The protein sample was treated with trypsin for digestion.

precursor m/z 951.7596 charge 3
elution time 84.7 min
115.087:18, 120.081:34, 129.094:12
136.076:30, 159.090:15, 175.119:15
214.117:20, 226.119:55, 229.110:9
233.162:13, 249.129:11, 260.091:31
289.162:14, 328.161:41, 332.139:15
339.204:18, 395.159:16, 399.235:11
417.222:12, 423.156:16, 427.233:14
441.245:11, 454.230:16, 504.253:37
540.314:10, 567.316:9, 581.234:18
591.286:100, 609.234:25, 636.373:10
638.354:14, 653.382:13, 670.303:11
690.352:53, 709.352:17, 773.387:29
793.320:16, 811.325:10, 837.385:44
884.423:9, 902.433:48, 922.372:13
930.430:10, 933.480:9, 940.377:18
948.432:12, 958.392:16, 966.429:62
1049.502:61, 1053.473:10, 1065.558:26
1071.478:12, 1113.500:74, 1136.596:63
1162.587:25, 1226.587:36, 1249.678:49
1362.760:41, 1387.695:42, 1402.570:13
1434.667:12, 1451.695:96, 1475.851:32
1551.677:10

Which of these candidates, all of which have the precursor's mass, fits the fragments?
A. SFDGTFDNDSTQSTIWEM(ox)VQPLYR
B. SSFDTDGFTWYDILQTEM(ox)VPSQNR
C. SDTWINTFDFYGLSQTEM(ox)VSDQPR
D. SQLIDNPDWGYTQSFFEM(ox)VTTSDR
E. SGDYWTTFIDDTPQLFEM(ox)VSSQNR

E, sequence SGDYWTTFIDDTPQLFEM(ox)VSSQNR. Looking at matched b and y ions, we get 2 for A, 5 for B, 1 for C, 1 for D and 19 for E.

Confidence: 99%
Labelled peaks:
591.29,y5
1451.70,y12
1113.50,y9
966.43,y8
1049.50,y9-CH4SO
226.12,internal PQ
690.35,y6
902.43,y8-CH4SO
837.39,y7
1387.70,y12-CH4SO
504.25,y4
1226.59,y10
120.08,imm F
260.09,b3
136.08,imm Y
773.39,y7-CH4SO
1162.59,y10-CH4SO
609.23,b5
940.38,b8-H2O
339.20,internal PQL
581.23,a5
395.16,a4
793.32,b7-H2O
423.16,b4
958.39,b8
159.09,imm W
175.12,y1
289.16,y2
1402.57,b12
948.43,y16^2+
1434.67,y12-NH3
417.22,y3
1071.48,b9
811.33,b7
1053.47,b9-H2O
930.43,precursor-CH4SO^3+
Further peaks fit a co-eluting peptide: VNNVLLIADQLAAISGYK (2+, m/z 951.54): b2 214.12, b3 328.16, b4 427.23, y4 454.23, b5 540.31, y5 567.32, y6 638.35, y10 1065.56, y11 1136.60, y12 1249.68, y13 1362.76, y14 1475.85